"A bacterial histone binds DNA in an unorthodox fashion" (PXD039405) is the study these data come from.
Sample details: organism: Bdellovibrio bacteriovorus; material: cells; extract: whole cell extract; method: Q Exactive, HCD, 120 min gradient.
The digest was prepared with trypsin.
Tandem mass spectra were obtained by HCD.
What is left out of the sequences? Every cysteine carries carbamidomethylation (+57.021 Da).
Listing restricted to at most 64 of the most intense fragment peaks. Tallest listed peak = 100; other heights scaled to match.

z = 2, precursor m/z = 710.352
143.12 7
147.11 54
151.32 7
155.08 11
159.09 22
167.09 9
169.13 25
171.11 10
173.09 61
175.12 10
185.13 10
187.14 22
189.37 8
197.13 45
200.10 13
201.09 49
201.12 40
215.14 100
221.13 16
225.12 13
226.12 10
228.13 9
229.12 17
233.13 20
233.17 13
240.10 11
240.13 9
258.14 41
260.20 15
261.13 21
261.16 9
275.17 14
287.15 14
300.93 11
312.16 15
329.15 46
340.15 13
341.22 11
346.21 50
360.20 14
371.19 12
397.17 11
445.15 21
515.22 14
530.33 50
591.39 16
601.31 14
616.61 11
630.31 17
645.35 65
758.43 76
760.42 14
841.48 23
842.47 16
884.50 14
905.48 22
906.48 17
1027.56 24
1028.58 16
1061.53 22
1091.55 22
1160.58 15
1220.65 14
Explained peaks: y1 = 147.11 | y2 = 275.17 | y3 = 346.21 | y5 = 530.33 | y6 = 645.35 | y7 = 758.43 | y8 = 905.48 | y9 = 1091.55 | b2 = 201.09 | b3 = 329.15 | b4 = 515.22 | y2-NH3 = 258.14 | y8-CH4SO = 841.48 | y9-CH4SO = 1027.56 | a2 = 173.09 | int(AL) = 185.13 | int(AQ) = 200.10 | int(LD-CO) = 201.12 | int(LD) = 229.12 | int(M[Oxidation]L-CO) = 233.13 | int(M[Oxidation]L) = 261.13 | int(DALA) = 371.19 | immonium W = 159.09
Top candidate: AEQWM[Oxidation]LDALAQK
ID confidence: low, 50%
Alternatives: AEQWM[Oxidation]IDALAQK - low, 50%